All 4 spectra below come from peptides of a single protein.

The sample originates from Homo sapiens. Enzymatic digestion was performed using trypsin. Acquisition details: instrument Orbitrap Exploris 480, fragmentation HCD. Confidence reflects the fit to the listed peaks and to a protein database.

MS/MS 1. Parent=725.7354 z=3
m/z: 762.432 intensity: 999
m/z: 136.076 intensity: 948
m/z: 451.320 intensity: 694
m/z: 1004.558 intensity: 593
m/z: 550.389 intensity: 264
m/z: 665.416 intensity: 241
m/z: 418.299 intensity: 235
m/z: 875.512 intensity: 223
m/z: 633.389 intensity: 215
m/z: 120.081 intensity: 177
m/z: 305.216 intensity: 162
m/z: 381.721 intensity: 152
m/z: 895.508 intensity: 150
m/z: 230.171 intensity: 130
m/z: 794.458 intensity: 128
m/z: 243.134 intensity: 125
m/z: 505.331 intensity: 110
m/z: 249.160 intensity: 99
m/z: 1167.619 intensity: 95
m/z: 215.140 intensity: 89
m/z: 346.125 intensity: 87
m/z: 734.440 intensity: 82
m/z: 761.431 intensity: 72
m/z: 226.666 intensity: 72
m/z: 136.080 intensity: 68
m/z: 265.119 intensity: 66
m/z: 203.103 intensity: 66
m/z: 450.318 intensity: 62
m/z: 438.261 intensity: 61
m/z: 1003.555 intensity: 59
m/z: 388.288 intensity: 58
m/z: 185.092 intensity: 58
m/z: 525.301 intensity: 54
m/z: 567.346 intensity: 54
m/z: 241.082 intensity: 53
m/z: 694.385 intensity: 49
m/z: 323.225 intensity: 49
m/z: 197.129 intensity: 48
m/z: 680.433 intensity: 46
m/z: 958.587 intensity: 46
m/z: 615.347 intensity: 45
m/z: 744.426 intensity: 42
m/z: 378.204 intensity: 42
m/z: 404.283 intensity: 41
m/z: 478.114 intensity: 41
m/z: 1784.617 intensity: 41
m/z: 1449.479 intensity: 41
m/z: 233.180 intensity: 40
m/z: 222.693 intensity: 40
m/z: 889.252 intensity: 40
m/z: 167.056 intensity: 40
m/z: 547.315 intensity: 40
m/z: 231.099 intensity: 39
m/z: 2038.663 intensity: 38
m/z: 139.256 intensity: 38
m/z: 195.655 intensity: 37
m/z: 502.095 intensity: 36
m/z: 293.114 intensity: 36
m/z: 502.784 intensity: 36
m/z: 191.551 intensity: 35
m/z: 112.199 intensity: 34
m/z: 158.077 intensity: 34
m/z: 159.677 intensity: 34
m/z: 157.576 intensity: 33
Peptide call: (+304.21)-LSQELEYLTEDVK(+304.21)
Match confidence: 0.99
Lower-ranked matches: nothing close
Assigned peaks: 136.076 (immonium Y); 197.129 (LT-H2O internal); 203.103 (TE-CO internal); 215.140 (LT internal); 231.099 (TE internal); 243.134 (EL internal); 265.119 (EY-CO internal); 293.114 (EY internal); 305.216 (intact tag); 346.125 (TED internal); 378.204 (YLT internal); 418.299 (b1+); 451.320 (y1+); 505.331 (b2+); 550.389 (y2+); 633.389 (b3+); 665.416 (y3+); 734.440 (a4+); 744.426 (b4-H2O+); 762.432 (b4+); 794.458 (y4+); 875.512 (b5+); 895.508 (y5+); 1004.558 (b6+); 1167.619 (b7+)

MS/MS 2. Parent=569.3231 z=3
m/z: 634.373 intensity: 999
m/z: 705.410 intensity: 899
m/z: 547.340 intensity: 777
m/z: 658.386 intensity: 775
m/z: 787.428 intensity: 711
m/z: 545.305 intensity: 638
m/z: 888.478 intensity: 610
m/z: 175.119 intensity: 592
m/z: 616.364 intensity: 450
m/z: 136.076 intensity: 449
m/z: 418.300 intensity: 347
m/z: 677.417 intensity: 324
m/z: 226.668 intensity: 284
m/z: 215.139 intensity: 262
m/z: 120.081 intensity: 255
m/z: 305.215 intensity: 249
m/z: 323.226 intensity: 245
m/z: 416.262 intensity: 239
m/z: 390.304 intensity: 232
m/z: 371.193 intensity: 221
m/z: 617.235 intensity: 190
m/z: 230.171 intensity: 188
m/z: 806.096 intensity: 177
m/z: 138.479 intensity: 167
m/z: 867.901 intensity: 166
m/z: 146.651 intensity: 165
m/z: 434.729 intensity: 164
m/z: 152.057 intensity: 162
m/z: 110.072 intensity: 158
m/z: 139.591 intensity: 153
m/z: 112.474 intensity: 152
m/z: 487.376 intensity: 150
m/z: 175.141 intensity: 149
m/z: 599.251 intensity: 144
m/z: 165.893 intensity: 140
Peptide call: (+304.21)-LESALTELEQLR
Match confidence: 0.99
Lower-ranked matches: nothing close
Assigned peaks: 175.119 (y1+); 215.139 (LT internal); 305.215 (intact tag); 371.193 (LEQ internal); 390.304 (a1+); 416.262 (y3+); 418.300 (b1+); 545.305 (y4+); 547.340 (b2+); 616.364 (b3-H2O+); 634.373 (b3+); 658.386 (y5+); 677.417 (a4+); 705.410 (b4+); 787.428 (y6+); 888.478 (y7+)

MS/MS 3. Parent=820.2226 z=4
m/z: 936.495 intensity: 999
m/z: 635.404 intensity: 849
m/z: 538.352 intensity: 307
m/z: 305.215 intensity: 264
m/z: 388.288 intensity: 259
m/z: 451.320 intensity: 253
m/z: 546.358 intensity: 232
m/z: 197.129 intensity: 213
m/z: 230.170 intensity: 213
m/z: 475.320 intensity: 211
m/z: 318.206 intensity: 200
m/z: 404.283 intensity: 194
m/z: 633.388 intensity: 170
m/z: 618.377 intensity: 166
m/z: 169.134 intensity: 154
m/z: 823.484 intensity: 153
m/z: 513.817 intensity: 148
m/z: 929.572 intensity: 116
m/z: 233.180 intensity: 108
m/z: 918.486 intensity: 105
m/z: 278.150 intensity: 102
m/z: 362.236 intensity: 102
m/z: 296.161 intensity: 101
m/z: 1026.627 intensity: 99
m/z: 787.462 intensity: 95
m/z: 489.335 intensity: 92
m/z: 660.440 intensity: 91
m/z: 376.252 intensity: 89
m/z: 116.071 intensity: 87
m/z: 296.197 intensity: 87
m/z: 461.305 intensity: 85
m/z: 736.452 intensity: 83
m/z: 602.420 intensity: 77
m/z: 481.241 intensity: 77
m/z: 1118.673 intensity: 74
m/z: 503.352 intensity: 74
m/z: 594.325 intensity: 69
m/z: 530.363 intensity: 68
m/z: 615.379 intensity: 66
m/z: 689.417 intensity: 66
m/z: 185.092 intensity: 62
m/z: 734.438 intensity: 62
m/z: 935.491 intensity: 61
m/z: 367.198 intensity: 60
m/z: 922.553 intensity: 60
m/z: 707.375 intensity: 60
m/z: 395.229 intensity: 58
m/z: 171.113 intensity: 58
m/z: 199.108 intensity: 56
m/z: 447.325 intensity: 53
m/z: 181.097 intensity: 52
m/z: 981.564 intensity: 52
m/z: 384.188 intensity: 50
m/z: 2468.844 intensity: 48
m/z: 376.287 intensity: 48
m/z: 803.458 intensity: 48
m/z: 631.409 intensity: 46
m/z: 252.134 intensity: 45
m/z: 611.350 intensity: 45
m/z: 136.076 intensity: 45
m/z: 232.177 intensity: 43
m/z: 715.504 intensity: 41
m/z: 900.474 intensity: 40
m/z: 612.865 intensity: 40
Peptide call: (+304.21)-GIASTSDPPTANIK(+304.21)PTPVVSTPSK(+304.21)
Match confidence: 0.99
Lower-ranked matches: nothing close
Assigned peaks: 169.134 (PV-CO internal); 171.113 (PT-CO internal); 181.097 (PT-H2O internal); 185.092 (PS internal); 197.129 (PV internal); 199.108 (PT internal); 278.150 (PPT-H2O internal); 296.161 (PPT internal); 296.197 (PVV internal); 305.215 (intact tag); 318.206 (y3++); 362.236 (b1+); 367.198 (PPTA internal); 384.188 (PTAN internal); 395.229 (PTPV internal); 447.325 (a2+); 451.320 (y1+); 475.320 (b2+); 481.241 (PPTAN internal); 530.363 (K(+304.21)P internal); 538.352 (y2+); 546.358 (b3+); 594.325 (PPTANI internal); 615.379 (b4-H2O+); 618.377 (y3-NH3+); 631.409 (K(+304.21)PT internal); 633.388 (b4+); 635.404 (y3+); 660.440 (NIK(+304.21) internal); 734.438 (b5+); 736.452 (y4+); 803.458 (b6-H2O+); 823.484 (y5+); 918.486 (b7-H2O+); 922.553 (y6+); 929.572 (PTANIK(+304.21) internal); 936.495 (b7+); 981.564 (b14++); 1118.673 (y8+)

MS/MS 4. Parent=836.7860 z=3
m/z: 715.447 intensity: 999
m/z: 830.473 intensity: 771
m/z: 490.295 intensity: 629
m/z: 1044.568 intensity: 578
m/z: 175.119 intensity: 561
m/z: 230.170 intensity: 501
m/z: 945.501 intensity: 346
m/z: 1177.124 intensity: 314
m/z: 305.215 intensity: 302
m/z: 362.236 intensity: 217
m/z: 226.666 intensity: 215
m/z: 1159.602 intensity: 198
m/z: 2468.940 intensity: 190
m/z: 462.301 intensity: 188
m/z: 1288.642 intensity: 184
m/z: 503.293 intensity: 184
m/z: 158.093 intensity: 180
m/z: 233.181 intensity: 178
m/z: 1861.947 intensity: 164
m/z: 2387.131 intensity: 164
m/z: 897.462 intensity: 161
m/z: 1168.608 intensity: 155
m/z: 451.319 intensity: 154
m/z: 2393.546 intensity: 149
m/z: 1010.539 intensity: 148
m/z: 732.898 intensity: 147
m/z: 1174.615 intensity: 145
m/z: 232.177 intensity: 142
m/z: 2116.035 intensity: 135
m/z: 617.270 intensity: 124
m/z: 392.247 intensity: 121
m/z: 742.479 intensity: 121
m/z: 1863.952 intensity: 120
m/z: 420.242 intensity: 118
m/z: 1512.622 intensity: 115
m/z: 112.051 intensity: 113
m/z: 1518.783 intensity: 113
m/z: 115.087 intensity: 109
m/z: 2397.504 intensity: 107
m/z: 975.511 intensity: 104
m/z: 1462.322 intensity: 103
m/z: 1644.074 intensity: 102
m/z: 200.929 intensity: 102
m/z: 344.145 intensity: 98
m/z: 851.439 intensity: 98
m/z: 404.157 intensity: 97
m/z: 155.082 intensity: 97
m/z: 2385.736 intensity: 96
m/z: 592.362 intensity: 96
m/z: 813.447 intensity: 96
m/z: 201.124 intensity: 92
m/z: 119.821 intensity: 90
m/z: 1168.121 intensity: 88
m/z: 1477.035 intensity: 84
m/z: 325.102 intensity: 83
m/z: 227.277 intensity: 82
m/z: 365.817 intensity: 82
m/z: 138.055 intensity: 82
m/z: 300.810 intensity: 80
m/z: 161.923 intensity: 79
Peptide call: (+304.21)-GQPSNK(+304.21)EDVDDLVSQLR
Match confidence: 0.99
Lower-ranked matches: nothing close
Assigned peaks: 158.093 (y1-NH3+); 175.119 (y1+); 305.215 (intact tag); 344.145 (EDV internal); 362.236 (b1+); 462.301 (a2+); 490.295 (b2+); 503.293 (y4+); 715.447 (y6+); 732.898 (b8++); 813.447 (y7-NH3+); 830.473 (y7+); 897.462 (b11++); 945.501 (y8+); 975.511 (PSNK(+304.21)ED internal); 1044.568 (y9+); 1159.602 (y10+); 1288.642 (y11+)

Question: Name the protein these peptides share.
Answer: Nucleoprotein TPR (TPR, P12270).